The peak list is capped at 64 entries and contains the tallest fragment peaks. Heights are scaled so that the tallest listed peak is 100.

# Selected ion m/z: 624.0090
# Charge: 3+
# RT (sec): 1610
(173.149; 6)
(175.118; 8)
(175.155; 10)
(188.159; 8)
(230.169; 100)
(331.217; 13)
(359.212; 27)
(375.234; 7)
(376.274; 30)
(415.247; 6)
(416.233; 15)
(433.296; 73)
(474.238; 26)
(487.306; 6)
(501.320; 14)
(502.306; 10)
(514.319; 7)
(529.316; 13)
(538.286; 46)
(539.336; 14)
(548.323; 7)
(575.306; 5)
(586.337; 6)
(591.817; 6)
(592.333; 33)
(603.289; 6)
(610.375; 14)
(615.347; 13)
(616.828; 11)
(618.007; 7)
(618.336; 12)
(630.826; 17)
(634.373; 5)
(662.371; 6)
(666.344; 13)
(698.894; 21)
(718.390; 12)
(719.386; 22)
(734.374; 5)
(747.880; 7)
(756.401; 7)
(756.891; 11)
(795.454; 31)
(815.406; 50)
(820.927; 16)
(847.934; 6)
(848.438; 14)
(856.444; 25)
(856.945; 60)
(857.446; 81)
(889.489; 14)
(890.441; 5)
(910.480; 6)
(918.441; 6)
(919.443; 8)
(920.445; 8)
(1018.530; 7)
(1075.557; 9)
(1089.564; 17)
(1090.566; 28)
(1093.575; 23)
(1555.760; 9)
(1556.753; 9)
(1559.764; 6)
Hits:
1. (tmt)-EDEK(tmt)DGQAYK(tmt) (99%)
Molecular formula: C73[13C]12H135N16[15N]3O27; Precursor error: -2.0 ppm; Explained intensity: 36%
Ions assigned: cleaved tag (230.169), b5++ (538.286), y5+ (795.454), y1+ (376.274), b1+ (359.212), b2+ (474.238), y8++ (698.894), b7++ (630.826), y2+ (539.336), y3+ (610.375), a1+ (331.217), b8++ (666.344), precursor-NH3+++ (618.336), b5+ (1075.557), y9++ (756.401), b9++ (747.880), precursor-H2O+++ (618.007), y6+ (910.480), y7++ (634.373)

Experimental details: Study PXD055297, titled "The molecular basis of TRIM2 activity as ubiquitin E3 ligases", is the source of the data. Species in the dataset: Homo sapiens and Mus musculus. Experimental condition: method: TMT isobaric labelling, high pH reversed-phase fractionation, nanoLC-MS/MS DDA; fraction: fraction 7. The digesting enzyme was trypsin. Fragmentation type: HCD.